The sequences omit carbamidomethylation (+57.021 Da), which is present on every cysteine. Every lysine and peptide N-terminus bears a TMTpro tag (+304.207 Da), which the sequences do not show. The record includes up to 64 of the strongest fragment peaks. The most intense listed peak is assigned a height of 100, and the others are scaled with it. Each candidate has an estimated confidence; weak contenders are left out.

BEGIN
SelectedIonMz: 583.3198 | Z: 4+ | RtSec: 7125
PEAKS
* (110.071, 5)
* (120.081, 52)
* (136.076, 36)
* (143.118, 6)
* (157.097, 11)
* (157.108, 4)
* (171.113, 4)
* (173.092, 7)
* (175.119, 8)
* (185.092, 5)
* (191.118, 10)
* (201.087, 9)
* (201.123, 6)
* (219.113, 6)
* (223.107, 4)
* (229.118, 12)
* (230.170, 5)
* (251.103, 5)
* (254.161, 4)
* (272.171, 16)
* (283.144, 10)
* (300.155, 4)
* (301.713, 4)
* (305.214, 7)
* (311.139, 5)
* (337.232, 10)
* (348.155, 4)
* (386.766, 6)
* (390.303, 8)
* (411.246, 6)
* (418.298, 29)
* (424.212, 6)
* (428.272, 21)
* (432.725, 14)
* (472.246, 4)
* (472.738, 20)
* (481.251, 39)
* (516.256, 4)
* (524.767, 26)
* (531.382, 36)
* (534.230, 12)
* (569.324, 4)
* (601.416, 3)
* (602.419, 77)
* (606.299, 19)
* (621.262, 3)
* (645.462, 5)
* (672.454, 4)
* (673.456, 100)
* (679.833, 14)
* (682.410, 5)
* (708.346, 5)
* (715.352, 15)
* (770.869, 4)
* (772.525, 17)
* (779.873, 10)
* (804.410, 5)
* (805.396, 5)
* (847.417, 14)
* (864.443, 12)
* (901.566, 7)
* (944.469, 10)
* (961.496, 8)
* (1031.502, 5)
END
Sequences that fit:
* LLAAVEAFYSPPSHDRPR [near certain]
Calculated mass: 2329.2504 Da
Precursor mass error: -0.1 ppm
Intensity explained: 93%
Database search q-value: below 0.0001
Observed mass: 2329.250 Da
Assigned peaks: 175.119 = y1 | 272.171 = y2 | 428.272 = y3 | 864.443 = y7 | 432.725 = y7++ | 961.496 = y8 | 481.251 = y8++ | 524.767 = y9++ | 606.299 = y10++ | 679.833 = y11++ | 715.352 = y12++ | 779.873 = y13++ | 418.298 = b1 | 531.382 = b2 | 602.419 = b3 | 673.456 = b4 | 772.525 = b5 | 901.566 = b6 | 157.108 = y1-H2O | 254.161 = y2-H2O | 411.246 = y3-NH3 | 847.417 = y7-NH3 | 424.212 = y7-NH3++ | 944.469 = y8-NH3 | 472.246 = y8-H2O++ | 472.738 = y8-NH3++ | 1031.502 = y9-NH3 | 516.256 = y9-NH3++ | 770.869 = y13-H2O++ | 390.303 = a1 | 645.462 = a4 | 143.118 = int. AV-CO | 157.097 = int. SP-CO | 171.113 = int. AV | 173.092 = int. EA-CO | 185.092 = int. SP | 191.118 = int. AF-CO | 201.087 = int. EA | 201.123 = int. VE-CO | 219.113 = int. AF | 223.107 = int. YS-CO | 229.118 = int. VE | 251.103 = int. YS | 283.144 = int. FY-CO | 300.155 = int. AVE | 311.139 = int. FY | 348.155 = int. EAF | 534.230 = int. PPSHD | 110.071 = imm(H) | 120.081 = imm(F) | 136.076 = imm(Y) | 305.214 = tag ion

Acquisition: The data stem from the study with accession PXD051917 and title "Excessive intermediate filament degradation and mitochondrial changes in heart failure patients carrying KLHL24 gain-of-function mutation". The sample was taken from Homo sapiens. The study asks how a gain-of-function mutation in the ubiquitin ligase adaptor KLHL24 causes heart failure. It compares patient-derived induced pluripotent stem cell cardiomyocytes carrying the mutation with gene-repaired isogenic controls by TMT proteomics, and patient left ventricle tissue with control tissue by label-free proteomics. Digestion enzyme: trypsin. How were the spectra acquired? On Orbitrap Exploris 480, using HCD.